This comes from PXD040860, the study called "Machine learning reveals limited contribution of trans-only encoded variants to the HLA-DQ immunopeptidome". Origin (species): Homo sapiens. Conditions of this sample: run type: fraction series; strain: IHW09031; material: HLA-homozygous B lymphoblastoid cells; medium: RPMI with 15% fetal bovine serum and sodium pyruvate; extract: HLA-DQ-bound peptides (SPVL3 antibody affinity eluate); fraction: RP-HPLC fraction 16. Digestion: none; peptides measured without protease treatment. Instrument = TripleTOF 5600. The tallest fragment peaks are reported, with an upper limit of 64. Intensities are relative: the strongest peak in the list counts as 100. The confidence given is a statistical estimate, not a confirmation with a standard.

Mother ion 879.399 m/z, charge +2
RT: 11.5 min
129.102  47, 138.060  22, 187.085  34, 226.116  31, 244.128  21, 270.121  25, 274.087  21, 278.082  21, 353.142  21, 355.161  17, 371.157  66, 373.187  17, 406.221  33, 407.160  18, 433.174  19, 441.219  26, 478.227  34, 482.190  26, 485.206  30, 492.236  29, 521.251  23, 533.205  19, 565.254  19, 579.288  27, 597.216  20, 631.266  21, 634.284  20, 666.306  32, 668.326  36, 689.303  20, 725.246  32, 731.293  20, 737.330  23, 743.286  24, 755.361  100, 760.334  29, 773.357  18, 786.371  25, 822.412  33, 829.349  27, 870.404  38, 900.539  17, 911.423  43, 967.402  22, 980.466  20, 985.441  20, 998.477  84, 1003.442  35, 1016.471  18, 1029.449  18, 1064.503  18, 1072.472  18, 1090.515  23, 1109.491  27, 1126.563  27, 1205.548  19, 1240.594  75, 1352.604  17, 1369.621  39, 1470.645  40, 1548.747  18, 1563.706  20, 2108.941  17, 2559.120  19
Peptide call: ADTTENQSGVSFDKTSA, probability 0.99
Modifications: none
Elemental formula: C71H112N20O32
Calculated monoisotopic mass: 1756.7752 Da
Explained intensity: 52%
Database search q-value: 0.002
Protein's organism: Homo sapiens
Observed mass: 1756.783 Da
Residues the ladder does not order: A1-D2, G9-V10, K14-A17
Peak annotations:
int DK 244.13
b4-H2O+ 371.16
y4+ 406.22
int SFDK 478.23
y5+ 521.25
y6+ 668.33
y7-H2O+ 737.33
b7-NH3+ 743.29
y7+ 755.36
b7+ 760.33
y15++ 786.37
b8-H2O+ 829.35
parent-H2O++ 870.40
y9+ 911.42
y10-H2O+ 980.47
b10-H2O+ 985.44
y10+ 998.48
b10+ 1003.44
b11-H2O+ 1072.47
y11-NH3+ 1109.49
y11+ 1126.56
y12+ 1240.59
b13+ 1352.60
y13+ 1369.62
y14+ 1470.65
b15-H2O+ 1563.71